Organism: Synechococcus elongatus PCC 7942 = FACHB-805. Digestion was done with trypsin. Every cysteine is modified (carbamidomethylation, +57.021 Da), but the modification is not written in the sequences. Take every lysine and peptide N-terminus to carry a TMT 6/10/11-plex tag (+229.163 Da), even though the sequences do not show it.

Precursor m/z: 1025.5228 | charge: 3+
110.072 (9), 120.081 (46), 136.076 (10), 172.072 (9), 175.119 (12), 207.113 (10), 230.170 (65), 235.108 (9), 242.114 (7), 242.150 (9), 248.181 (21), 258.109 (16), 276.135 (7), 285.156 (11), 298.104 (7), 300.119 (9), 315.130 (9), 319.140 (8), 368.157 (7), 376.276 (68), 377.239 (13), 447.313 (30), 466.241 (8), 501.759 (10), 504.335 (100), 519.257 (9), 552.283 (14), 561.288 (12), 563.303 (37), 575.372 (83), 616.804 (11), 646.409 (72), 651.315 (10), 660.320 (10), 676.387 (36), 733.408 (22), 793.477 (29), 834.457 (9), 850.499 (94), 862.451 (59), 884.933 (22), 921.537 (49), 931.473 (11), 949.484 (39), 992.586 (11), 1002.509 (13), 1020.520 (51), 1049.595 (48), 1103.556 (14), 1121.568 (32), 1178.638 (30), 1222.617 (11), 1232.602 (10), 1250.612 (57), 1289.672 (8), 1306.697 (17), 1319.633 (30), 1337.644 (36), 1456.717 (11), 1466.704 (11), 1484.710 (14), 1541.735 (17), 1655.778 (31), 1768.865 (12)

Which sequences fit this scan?
* FGELGESATESFGNLQEGAAGFAAGAK	99%

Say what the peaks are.
120.08 → F immonium
172.07 → internal GN
207.11 → internal SF-CO
230.17 → intact tag
235.11 → internal SF
242.15 → internal LQ
258.11 → internal QE
276.14 → internal AGF
285.16 → internal GNL
315.13 → internal QEG
319.14 → internal FGN
376.28 → y1
377.24 → b1
447.31 → y2
504.34 → y3
563.30 → b3
575.37 → y4
646.41 → y5
676.39 → b4
733.41 → b5
793.48 → y6
834.46 → a6
850.50 → y7
862.45 → b6
921.54 → y8
931.47 → b7-H2O
949.48 → b7
1002.51 → b8-H2O
1020.52 → b8
1049.60 → y10
1103.56 → b9-H2O
1121.57 → b9
1178.64 → y11
1222.62 → a10
1232.60 → b10-H2O
1250.61 → b10
1289.67 → y12-NH3
1306.70 → y12
1319.63 → b11-H2O
1337.64 → b11
1456.72 → a12
1466.70 → b12-H2O
1484.71 → b12
1541.74 → b13
1655.78 → b14
1768.87 → b15